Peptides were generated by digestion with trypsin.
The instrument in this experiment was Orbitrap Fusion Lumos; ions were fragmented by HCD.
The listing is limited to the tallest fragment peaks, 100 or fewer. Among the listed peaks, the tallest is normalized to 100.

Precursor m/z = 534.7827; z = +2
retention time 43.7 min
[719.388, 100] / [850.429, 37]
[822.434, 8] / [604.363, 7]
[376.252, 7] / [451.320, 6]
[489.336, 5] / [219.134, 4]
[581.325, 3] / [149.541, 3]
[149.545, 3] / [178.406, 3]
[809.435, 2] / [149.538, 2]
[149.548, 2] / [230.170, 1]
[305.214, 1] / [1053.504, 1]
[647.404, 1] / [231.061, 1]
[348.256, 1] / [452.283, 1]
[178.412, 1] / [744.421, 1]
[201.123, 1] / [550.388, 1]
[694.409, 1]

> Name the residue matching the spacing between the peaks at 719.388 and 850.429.
The interval measures 131.041 and matches methionine (M), residue mass 131.040.

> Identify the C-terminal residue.
Serine, i.e. S.

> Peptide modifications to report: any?
Yes. The peptide carries the following: a TMTpro tag on the N-terminus.

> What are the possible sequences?
(tmtpro)-ALDDMIS
P(correct): 98%

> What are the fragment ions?
719.388 = b4, 850.429 = b5, 822.434 = a5, 604.363 = b3, 376.252 = b1, 489.336 = b2, 219.134 = y2, 305.214 = cleaved tag, 231.061 = int. DD, 348.256 = a1, 201.123 = y2-H2O

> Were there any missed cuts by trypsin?
No site was missed.

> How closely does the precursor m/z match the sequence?
By calculation the m/z is 534.7820, which means an error of +1.4 ppm.

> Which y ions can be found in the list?
y2.